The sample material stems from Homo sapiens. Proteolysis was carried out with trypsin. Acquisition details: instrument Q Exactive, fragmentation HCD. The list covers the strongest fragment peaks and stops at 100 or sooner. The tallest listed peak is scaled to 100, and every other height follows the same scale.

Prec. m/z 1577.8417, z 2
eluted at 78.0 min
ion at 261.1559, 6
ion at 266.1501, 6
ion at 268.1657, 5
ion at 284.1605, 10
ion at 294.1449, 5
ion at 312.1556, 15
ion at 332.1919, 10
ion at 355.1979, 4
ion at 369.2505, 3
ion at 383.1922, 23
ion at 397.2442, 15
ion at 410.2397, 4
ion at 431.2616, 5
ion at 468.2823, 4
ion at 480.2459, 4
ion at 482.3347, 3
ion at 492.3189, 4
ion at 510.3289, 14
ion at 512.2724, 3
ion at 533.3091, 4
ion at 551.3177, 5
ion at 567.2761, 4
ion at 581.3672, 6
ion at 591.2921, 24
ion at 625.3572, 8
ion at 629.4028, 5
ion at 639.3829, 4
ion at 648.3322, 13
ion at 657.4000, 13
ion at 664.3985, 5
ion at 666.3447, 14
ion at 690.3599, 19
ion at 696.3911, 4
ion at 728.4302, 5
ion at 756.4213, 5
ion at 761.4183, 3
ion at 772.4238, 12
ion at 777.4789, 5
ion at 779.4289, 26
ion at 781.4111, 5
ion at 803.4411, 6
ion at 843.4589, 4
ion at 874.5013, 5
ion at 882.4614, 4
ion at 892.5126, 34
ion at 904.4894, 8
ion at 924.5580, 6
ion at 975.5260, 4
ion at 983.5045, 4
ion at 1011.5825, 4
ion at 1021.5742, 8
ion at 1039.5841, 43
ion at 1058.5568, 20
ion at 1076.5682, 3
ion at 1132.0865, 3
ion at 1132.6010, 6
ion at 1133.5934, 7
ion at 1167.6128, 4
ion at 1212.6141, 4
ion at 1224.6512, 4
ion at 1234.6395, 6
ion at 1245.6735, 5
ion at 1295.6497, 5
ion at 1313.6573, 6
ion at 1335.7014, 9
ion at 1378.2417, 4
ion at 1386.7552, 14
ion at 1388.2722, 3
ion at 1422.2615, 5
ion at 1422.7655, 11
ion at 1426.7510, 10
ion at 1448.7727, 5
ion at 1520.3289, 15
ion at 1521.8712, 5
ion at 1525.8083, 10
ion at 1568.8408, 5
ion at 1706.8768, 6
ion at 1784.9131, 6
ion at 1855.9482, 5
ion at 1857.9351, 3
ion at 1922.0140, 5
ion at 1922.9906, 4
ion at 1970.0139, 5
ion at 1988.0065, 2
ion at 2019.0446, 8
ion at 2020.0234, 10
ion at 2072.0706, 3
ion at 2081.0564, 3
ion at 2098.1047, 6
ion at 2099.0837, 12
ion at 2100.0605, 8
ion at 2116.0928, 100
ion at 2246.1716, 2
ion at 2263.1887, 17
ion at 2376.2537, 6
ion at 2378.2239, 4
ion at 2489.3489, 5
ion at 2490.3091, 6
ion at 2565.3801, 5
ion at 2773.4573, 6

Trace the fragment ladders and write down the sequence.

The neutral mass of the precursor (m/z 1577.8417, 2+) is 3153.669 Da.

Starting from water plus a proton (19.018), the y series reads from the C-terminus:
y2 261.1559: +242.1381 = a gap consistent with E + L/I, or K + N
y3 332.1919: +71.0360 = A
y4 431.2616: +99.0697 = V
y5 591.2921: +160.0305 = C(+57.02)
y6 690.3599: +99.0678 = V
y7 803.4411: +113.0812 = L/I
y8 904.4894: +101.0483 = T
y9 975.5260: +71.0366 = A
y10 1076.5682: +101.0422 = T
y11 1133.5934: +57.0252 = G
y12 1234.6395: +101.0461 = T
y13 1335.7014: +101.0619 = T
y14 1448.7727: +113.0713 = L/I
y? 2019.0446: +570.2719 = a stretch of undetermined residues
y? 2116.0928: +97.0482 = P
y? 2376.2537: +260.1609 = a gap consistent with F + L/I
y? 2489.3489: +113.0952 = L/I
MH+ minus the last y ion: 665.33 = a stretch of undetermined residues

The b ions, taken from the N-terminus, build up from a proton (1.007):
b? 312.1556: +311.1483 = a stretch of undetermined residues
b? 383.1922: +71.0366 = A
b? 480.2459: +97.0537 = P
b? 567.2761: +87.0302 = S
b? 666.3447: +99.0686 = V
b? 779.4289: +113.0842 = L/I
b? 892.5126: +113.0837 = L/I
b? 1039.5841: +147.0715 = F

From these steps alone: [311.1483]APSVLLFP[570.2719]LTTGTATLVC(cam)VA[242.1381]. Leu and Ile weigh the same, so both are written L.

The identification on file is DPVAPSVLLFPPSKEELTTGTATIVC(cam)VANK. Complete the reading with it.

311.1483: DPV, 311.148 by calculation
570.2719: PSKEE, 570.265 by calculation
242.1381: NK, 242.138 by calculation
Calculated mass 3153.663 Da; observed 3153.669 Da.

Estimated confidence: confident
Fragment ions:
mz,ion
261.16,y2
268.17,int(PVA)
284.16,a3
294.14,b3-H2O
312.16,b3
332.19,y3
355.20,a4
383.19,b4
397.24,int(PSVL)
410.24,int(PPSK)
431.26,y4
480.25,b5
510.33,int(PSVLL)
551.32,int(PVAPSV)
567.28,b6
591.29,y5
648.33,b7-H2O
657.40,int(PSVLLF)
666.34,b7
690.36,y6
761.42,b8-H2O
779.43,b8
803.44,y7
874.50,b9-H2O
892.51,b9
904.49,y8
975.53,y9
1011.58,a10
1021.57,b10-H2O
1039.58,b10
1058.56,y20^2
1076.57,y10
1132.09,y21^2
1133.59,y11
1167.61,b23-H2O^2
1224.65,b24-NH3^2
1234.64,y12
1335.70,y13
1378.24,y26-NH3^2
1386.76,y26^2
1422.26,y27^2
1422.77,y27^2 iso1
1448.77,y14
1520.33,y29^2
1568.84,precursor-H2O^2
1706.88,b16
1922.01,y18
2019.04,y19
2098.10,y20-H2O
2099.08,y20-NH3
2116.09,y20
2263.19,y21
2376.25,y22
2489.35,y23